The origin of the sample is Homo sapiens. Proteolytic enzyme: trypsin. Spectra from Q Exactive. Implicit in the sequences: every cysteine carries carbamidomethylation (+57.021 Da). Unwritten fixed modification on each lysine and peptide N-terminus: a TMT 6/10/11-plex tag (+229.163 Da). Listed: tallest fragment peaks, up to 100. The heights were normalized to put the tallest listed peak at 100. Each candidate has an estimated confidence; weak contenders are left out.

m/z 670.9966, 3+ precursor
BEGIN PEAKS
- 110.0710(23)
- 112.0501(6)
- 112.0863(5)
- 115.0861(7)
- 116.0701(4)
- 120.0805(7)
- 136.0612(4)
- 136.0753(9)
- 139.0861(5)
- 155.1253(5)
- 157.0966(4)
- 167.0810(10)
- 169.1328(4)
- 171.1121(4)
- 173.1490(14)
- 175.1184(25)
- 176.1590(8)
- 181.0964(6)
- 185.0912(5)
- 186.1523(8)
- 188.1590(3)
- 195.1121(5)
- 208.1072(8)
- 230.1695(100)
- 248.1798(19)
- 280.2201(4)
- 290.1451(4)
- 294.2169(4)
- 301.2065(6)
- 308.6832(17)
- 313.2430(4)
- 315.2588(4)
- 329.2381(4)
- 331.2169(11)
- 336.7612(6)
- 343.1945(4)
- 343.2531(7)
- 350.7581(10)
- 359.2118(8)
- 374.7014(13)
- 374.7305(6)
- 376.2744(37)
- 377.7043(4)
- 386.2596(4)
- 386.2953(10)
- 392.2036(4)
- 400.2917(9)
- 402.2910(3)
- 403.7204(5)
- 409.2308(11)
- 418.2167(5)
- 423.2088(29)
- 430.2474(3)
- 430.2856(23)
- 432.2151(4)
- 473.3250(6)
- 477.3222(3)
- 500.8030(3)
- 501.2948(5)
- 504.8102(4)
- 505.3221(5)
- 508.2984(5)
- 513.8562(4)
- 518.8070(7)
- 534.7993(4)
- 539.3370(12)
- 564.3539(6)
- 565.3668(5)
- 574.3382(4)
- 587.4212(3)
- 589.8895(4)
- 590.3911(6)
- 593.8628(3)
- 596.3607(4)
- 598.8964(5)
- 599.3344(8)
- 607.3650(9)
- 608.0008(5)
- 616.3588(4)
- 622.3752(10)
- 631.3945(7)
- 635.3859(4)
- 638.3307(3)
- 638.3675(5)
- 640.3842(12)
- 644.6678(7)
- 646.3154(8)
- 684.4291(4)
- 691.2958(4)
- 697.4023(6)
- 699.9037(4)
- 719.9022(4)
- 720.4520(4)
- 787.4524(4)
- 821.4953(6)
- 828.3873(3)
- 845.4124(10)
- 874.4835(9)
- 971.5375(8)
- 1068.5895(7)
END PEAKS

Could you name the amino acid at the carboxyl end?
Lysine, symbol K.

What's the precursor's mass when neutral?
2009.968 Da. Working: subtract the proton mass 1.00728 from the m/z, then multiply by 3.

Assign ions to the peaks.
376.2744 = y1 +K | 539.3370 = y2 +Y | 640.3842 = y3 +T | 787.4524 = y4 +F | 874.4835 = y5 +S | 971.5375 = y6 +P | 1068.5895 = y7 +P | 534.7993 = y7^2 | 359.2118 = b1 +E | 616.3588 = b3 +TR | 308.6832 = b3^2 | 622.3752 = y3-18 | 599.3344 = b3-17 | 845.4124 = b5-98 | 423.2088 = b5-98^2 | 331.2169 = a1 | 638.3307 = precursor-98^3 | 112.0863 = imm. R-17 | 120.0805 = imm. F | 136.0753 = imm. Y | 230.1695 = tag ion

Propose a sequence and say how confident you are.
{"ETRCS[Phospho]PPSFTYK": "secure, 99%"}